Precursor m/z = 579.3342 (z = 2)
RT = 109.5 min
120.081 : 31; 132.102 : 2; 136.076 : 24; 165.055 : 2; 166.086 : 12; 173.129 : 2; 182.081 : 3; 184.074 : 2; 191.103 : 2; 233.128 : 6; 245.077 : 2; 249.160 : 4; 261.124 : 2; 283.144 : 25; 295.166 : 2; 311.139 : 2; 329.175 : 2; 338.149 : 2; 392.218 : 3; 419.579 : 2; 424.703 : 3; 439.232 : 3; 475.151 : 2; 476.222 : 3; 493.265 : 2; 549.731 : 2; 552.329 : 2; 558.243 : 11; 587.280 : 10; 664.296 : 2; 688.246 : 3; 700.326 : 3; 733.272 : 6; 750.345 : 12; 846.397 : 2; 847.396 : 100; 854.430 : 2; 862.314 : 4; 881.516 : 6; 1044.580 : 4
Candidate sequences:
1. IYKFLTPYL - 99%
Mods: none
Intensity explained: 26%
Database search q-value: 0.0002
Protein match: Intraflagellar transport protein 70B (IFT70B, Q8N4P2)
Position in protein: 350-358
Species: Homo sapiens
Neutral mass: 1156.654 Da
Labelled peaks: imm(F) = 120.08, imm(Y) = 136.08, y7 = 881.52, y8 = 1044.58, a2 = 249.16, int. YKF = 439.23, y3 = 392.22, y1 = 132.10, y2 = 295.17, y4 = 493.27

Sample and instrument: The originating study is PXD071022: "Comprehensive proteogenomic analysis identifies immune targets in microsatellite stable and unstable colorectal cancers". Sample species: Homo sapiens. Experimental condition: material: primary tumor tissue (large intestine); clinical group: colorectal adenocarcinoma; extract: HLA class I peptides (W6/32 immunoprecipitation). These are peptides measured without any protease digest. Measurements were performed with Orbitrap Ascend as the instrument.